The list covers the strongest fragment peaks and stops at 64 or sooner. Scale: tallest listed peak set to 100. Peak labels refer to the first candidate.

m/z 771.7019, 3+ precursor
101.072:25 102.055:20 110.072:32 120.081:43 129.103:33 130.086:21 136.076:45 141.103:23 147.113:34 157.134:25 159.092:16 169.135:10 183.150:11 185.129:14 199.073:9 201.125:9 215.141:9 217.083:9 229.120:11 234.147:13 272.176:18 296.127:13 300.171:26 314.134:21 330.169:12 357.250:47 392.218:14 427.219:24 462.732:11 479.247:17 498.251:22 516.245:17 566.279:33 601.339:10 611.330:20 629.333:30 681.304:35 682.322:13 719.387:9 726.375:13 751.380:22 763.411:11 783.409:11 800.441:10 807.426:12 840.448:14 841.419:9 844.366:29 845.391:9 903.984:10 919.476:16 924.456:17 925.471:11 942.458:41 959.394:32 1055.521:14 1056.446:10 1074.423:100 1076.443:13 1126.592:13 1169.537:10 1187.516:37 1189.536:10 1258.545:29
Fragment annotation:
- 147.113: y1 +K
- 234.147: y2 +S
- 392.218: y4 +GT
- 479.247: y5 +S
- 566.279: y6 +S
- 681.304: y7 +D
- 844.366: y8 +Y
- 959.394: y9 +D
- 1074.423: y10 +D
- 1187.516: y11 +I
- 1258.545: y12 +A
- 300.171: b2 +LW
- 516.245: b4 +SE
- 629.333: b5 +I
- 726.375: b6 +P
- 942.458: b8 +SE
- 1126.592: b10 +IA
- 129.103: y1-H2O
- 130.086: y1-NH3
- 159.092: y3-H2O++
- 611.330: b5-H2O
- 924.456: b8-H2O
- 272.176: a2
- 601.339: a5
- 157.134: internal-IA-CO
- 185.129: internal-IA
- 199.073: internal-SE-H2O
- 201.125: internal-ID-CO
- 217.083: internal-SE
- 229.120: internal-ID
- 296.127: internal-PSE-H2O
- 314.134: internal-PSE
- 330.169: internal-SEI
- 427.219: internal-SEIP
- 102.055: E immonium
- 136.076: Y immonium
Match: LWSEIPSEIAIDDYDSSGTSK
Est. probability: 99%
Alternative assignments: n/a
Molecular formula: C101H153N23O39
Precursor error: +6.2 ppm
Bond coverage: 16 of 20
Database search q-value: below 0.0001
From protein: Inositol 1,4,5-trisphosphate-gated calcium channel ITPR1 (Itpr1, P11881)
Species: Mus musculus
Precursor neutral mass: 2312.084 Da
Stretches of unproven order: L1-W2, S3-E4, S7-E8, G18-T19

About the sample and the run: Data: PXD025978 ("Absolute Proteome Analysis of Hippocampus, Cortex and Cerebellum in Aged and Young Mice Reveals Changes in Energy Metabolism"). Species of origin: Mus musculus. The sample: strain: C57BL/10J; extract: SDS lysate, MED FASP LysC and trypsin digest. Digestion: trypsin. Instrument: Q Exactive HF (fragmentation by HCD).